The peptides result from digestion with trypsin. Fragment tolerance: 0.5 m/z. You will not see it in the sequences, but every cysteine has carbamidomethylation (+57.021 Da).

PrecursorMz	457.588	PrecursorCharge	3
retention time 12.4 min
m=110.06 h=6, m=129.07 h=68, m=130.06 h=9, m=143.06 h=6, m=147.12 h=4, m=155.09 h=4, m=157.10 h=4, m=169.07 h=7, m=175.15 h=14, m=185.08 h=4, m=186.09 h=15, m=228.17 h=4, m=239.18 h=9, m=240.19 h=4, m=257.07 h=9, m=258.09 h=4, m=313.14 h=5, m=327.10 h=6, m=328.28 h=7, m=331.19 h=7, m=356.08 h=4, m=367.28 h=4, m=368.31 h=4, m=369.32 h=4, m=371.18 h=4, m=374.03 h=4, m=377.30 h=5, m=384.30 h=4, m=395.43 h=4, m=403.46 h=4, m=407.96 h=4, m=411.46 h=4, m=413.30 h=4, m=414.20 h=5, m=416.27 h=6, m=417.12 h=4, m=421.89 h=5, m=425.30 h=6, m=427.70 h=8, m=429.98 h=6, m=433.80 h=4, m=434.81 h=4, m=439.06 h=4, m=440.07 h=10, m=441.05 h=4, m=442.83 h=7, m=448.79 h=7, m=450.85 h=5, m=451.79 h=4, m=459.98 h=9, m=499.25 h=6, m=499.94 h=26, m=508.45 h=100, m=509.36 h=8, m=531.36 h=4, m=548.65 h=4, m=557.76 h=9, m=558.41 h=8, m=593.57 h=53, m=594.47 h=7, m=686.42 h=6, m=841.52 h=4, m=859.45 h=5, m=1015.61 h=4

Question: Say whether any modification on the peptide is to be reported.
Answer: Negative.

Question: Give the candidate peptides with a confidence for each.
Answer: KQPVQETTAGRR (prob. 99%)

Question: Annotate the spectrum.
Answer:
175.15	y1 +R
459.98	y8(2+)
557.76	y10(2+) +PV
257.07	b2 +KQ
129.07	b2(2+)
239.18	b2-18

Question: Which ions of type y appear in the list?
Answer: y1, y8 and y10.